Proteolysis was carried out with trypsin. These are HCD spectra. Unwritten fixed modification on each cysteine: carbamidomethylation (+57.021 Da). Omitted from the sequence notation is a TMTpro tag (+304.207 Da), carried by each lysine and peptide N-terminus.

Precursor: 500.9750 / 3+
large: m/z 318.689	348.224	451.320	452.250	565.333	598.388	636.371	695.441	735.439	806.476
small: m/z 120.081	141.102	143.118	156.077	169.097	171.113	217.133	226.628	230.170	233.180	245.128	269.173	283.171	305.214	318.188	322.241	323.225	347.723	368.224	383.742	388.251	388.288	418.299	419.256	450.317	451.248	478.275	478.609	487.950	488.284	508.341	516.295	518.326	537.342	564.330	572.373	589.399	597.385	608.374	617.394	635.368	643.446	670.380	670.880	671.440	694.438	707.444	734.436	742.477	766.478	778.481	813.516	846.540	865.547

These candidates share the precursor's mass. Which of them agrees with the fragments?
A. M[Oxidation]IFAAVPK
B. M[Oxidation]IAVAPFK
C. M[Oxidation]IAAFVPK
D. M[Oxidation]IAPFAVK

B fits best. Matching b and y ions: 3 for A, 12 for B, 5 for C and 5 for D.

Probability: 0.99
Peak annotations:
120.081  immonium F
141.102  int. AP-CO
143.118  int. AV-CO
169.097  int. AP
171.113  int. AV
217.133  int. PF-CO
245.128  int. PF
305.214  cleaved tag
348.224  y3++
383.742  y4++
451.320  y1
452.250  b1
537.342  a2
565.333  b2
572.373  b3-CH4SO
598.388  y2
608.374  a3
636.371  b3
671.440  b4-CH4SO
695.441  y3
707.444  a4
735.439  b4
742.477  b5-CH4SO
766.478  y4
778.481  a5
806.476  b5
865.547  y5